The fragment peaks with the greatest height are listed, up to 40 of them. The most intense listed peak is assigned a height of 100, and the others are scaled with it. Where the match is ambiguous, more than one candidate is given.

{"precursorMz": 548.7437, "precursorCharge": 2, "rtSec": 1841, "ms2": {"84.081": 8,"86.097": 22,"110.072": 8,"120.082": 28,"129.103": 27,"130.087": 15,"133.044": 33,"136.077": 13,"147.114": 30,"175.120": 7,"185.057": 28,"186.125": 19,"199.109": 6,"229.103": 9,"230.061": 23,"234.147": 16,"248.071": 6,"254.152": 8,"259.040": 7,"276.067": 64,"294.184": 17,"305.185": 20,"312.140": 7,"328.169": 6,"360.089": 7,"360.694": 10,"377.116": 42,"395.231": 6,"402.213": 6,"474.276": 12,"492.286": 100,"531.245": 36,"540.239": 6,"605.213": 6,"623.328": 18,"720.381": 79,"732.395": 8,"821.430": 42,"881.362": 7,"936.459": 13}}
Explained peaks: y1 +K = 147.114, y2 +F = 294.184, y3 +T = 395.231, y4 +P = 492.286, y5 +M = 623.328, y6 +P = 720.381, y6^2+ = 360.694, y7 +T = 821.430, y8 +D = 936.459, b2 +C[Carbamidomethyl]D = 276.067, b3 +T = 377.116, b5 +PM = 605.213, y1-18 = 129.103, y1-17 = 130.087, y4-18 = 474.276, y7-18^2+ = 402.213, a1 = 133.044, a2 = 248.071, p-17^2+ = 540.239, internal TP = 199.109, internal PM = 229.103, imm. K-17 = 84.081, imm. F = 120.082
ID: C[Carbamidomethyl]DTPMPTFK
Reliability: very strong, 99%
Other contenders: none close
PTMs: carbamidomethylation on C1 | Neutral mass: 1095.473 Da | Order taken from the database: none

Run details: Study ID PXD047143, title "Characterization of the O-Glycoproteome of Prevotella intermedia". The sample is from Prevotella intermedia ATCC 25611 = DSM 20706. Experimental condition: strain: ATCC 25611. Digestion enzyme: trypsin. Measured on Orbitrap Fusion Lumos.